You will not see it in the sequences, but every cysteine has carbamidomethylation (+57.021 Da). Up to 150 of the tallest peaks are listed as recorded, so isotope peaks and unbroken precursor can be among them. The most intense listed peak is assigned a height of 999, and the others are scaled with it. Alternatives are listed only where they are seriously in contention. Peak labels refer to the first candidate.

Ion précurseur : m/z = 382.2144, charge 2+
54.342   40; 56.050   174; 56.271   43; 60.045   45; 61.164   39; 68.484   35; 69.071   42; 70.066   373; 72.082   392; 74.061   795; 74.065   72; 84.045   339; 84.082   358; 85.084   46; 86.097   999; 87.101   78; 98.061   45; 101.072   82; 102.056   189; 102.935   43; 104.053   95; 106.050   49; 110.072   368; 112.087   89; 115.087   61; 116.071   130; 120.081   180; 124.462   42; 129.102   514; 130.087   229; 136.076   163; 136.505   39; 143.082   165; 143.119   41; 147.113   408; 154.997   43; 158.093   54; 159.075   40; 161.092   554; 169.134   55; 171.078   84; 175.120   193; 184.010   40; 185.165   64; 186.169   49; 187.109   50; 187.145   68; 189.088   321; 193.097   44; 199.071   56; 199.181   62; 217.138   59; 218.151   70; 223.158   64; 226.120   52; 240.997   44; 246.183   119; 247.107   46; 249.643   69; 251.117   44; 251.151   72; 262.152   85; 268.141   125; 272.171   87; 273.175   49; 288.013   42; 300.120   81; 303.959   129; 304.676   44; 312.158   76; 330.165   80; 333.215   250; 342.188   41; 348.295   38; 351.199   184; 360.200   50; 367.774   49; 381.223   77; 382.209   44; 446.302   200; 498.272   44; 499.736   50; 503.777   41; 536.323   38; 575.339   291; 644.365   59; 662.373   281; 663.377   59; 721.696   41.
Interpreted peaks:
y1 +K 147.113
y2 +V 246.183
y3 +S 333.215
y4 +L 446.302
y5 +E 575.339
y6 +S 662.373
b2 +TS 189.088
y1-H2O 129.102
y1-NH3 130.087
y6-H2O 644.365
b2-H2O 171.078
b3-H2O 300.120
a1 74.061
a2 161.092
int. SV 187.109
int. SEL-H2O 312.158
int. SEL 330.165
Imm-S 60.045
Imm-V 72.082
Imm-E-H2O 84.045
Imm-K-NH3 84.082
Imm-L/I 86.097
Imm-E 102.056
Imm-K-NH3 isotope 85.084
Imm-L/I isotope 87.101
y6 isotope 663.377
Call: TSELSVK
Confidence: confident
Modifications: none | Molecular formula: C32H58N8O13 | Explained intensity: 58% | Cleavages seen: 6 of 6 | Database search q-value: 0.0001 | Protein: Vitamin D-binding protein (Gc, P21614) | Position in protein: 88-94

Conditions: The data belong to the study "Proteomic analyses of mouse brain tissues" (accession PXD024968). The sample material stems from Mus musculus. Digestion: trypsin. MS2 spectra: HCD, acquired on Q Exactive HF.